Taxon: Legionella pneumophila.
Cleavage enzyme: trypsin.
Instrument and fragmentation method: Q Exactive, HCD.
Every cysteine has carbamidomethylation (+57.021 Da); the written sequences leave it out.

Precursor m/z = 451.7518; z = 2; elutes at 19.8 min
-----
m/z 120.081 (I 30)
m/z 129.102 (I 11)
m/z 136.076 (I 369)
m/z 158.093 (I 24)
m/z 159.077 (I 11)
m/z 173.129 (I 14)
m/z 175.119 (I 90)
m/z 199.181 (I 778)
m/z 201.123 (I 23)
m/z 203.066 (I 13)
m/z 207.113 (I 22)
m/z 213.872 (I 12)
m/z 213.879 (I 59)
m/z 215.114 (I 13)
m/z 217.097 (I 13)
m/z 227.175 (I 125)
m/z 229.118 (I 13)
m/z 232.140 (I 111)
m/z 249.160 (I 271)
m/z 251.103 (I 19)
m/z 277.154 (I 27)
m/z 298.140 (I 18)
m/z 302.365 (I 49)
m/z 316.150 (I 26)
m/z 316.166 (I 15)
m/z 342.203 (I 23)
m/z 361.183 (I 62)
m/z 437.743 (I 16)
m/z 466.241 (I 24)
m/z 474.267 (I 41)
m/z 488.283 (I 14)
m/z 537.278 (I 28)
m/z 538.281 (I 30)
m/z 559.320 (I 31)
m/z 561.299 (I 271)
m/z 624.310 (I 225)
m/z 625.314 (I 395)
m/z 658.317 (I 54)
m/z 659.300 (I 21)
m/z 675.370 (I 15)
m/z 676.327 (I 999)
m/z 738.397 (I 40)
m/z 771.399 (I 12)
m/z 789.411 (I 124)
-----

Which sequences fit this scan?
#1 LIDSLQ(+0.98)GR (99%)

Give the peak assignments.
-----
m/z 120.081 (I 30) n/a
m/z 129.102 (I 11) n/a
m/z 136.076 (I 369) n/a
m/z 158.093 (I 24) y1-NH3
m/z 159.077 (I 11) n/a
m/z 173.129 (I 14) SL-CO internal
m/z 175.119 (I 90) y1
m/z 199.181 (I 778) a2
m/z 201.123 (I 23) SL internal
m/z 203.066 (I 13) DS internal
m/z 207.113 (I 22) n/a
m/z 213.872 (I 12) n/a
m/z 213.879 (I 59) n/a
m/z 215.114 (I 13) y2-NH3
m/z 217.097 (I 13) n/a
m/z 227.175 (I 125) b2
m/z 229.118 (I 13) ID internal
m/z 232.140 (I 111) y2
m/z 249.160 (I 271) n/a
m/z 251.103 (I 19) n/a
m/z 277.154 (I 27) n/a
m/z 298.140 (I 18) IDS-H2O internal
m/z 302.365 (I 49) n/a
m/z 316.150 (I 26) IDS internal
m/z 316.166 (I 15) n/a
m/z 342.203 (I 23) b3
m/z 361.183 (I 62) y3
m/z 437.743 (I 16) n/a
m/z 466.241 (I 24) n/a
m/z 474.267 (I 41) y4
m/z 488.283 (I 14) n/a
m/z 537.278 (I 28) n/a
m/z 538.281 (I 30) n/a
m/z 559.320 (I 31) n/a
m/z 561.299 (I 271) y5
m/z 624.310 (I 225) n/a
m/z 625.314 (I 395) n/a
m/z 658.317 (I 54) y6-H2O
m/z 659.300 (I 21) y6-NH3
m/z 675.370 (I 15) n/a
m/z 676.327 (I 999) y6
m/z 738.397 (I 40) n/a
m/z 771.399 (I 12) y7-H2O
m/z 789.411 (I 124) y7
-----